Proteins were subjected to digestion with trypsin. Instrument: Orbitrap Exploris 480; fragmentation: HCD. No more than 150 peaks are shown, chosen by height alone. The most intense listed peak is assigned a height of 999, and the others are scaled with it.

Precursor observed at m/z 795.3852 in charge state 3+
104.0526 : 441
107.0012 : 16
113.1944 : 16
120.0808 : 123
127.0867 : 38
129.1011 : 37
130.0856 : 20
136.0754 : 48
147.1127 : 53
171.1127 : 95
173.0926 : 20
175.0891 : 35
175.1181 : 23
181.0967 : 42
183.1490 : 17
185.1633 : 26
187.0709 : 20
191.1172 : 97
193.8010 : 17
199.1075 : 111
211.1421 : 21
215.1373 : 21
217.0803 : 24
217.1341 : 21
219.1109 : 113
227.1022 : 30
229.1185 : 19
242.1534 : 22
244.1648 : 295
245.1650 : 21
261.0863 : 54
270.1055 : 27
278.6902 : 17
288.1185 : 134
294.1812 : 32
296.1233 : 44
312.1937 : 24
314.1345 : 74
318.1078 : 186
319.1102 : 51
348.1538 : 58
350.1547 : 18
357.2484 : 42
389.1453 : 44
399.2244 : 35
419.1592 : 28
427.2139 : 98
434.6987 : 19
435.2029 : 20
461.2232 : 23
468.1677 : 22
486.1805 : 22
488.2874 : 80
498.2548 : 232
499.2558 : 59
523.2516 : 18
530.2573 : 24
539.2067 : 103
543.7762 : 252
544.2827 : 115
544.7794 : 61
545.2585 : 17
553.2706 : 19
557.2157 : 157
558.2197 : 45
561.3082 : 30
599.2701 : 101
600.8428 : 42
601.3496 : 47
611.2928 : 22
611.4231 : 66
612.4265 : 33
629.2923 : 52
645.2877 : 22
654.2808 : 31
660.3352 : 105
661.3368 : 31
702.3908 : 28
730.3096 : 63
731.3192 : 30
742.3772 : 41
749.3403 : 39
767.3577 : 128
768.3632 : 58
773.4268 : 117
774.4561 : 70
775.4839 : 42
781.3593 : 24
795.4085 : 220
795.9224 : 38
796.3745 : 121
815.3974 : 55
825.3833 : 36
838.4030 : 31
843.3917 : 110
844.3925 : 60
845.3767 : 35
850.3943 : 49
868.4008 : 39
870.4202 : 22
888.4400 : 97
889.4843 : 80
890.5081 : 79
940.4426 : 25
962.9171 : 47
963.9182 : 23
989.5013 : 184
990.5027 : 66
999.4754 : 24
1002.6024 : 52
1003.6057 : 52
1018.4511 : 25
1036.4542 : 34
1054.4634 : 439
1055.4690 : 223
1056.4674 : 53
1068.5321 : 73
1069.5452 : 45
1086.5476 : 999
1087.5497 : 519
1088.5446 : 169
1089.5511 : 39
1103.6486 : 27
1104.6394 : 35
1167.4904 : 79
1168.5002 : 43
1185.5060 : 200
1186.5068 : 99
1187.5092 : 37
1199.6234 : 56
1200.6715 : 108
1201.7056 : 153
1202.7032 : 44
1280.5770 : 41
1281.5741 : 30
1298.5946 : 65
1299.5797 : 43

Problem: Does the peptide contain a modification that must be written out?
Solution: The answer is no.

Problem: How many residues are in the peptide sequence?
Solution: Residue count: 23.

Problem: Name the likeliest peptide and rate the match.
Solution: TDGPDAPITADMLPTDLGDMLPK (confident, 99%)

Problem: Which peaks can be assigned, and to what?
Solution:
104.0526 → M immonium
129.1011 → y1-H2O+
130.0856 → y1-NH3+
147.1127 → y1+
171.1127 → internal LG
173.0926 → internal TA
181.0967 → internal PT-H2O
183.1490 → internal PI-CO
187.0709 → internal DA
199.1075 → internal PT
211.1421 → internal PI
215.1373 → internal IT
217.0803 → b2+
229.1185 → internal DL
244.1648 → y2+
270.1055 → internal DGP
288.1185 → internal TAD
296.1233 → internal PTD-H2O
314.1345 → internal PTD
318.1078 → internal ADM
319.1102 → internal ADM 13C
357.2484 → y3+
419.1592 → internal TADM
427.2139 → internal LPTD
468.1677 → b5-H2O+
486.1805 → b5+
488.2874 → y4+
498.2548 → internal PITAD
499.2558 → internal PITAD 13C
539.2067 → b6-H2O+
543.7762 → y10++
544.2827 → y10++ 13C
544.7794 → y10++ 13C2
557.2157 → b6+
558.2197 → b6+ 13C
629.2923 → internal PITADM
654.2808 → b7+
660.3352 → y6+
661.3368 → y6+ 13C
749.3403 → b8-H2O+
767.3577 → b8+
768.3632 → b8+ 13C
773.4268 → y7+
850.3943 → b9-H2O+
868.4008 → b9+
888.4400 → y8+
989.5013 → y9+
990.5027 → y9+ 13C
1036.4542 → b11-H2O+
1054.4634 → b11+
1055.4690 → b11+ 13C
1056.4674 → b11+ 13C2
1068.5321 → y10-H2O+
1086.5476 → y10+
1087.5497 → y10+ 13C
1088.5446 → y10+ 13C2
1089.5511 → y10+ 13C3
1167.4904 → b12-H2O+
1168.5002 → b12-H2O+ 13C
1185.5060 → b12+
1186.5068 → b12+ 13C
1187.5092 → b12+ 13C2
1199.6234 → y11+
1280.5770 → b13-H2O+
1281.5741 → b13-H2O+ 13C
1298.5946 → b13+

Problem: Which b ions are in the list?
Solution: b2, b5, b6, b7, b8, b9, b11, b12 and b13.

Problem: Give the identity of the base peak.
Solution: At m/z 1086.5476: y10+, corresponding to the last 10 residues (PTDLGDMLPK), charge 1+.

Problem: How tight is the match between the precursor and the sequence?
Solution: By calculation the m/z is 795.3835, which means an error of +2.1 ppm.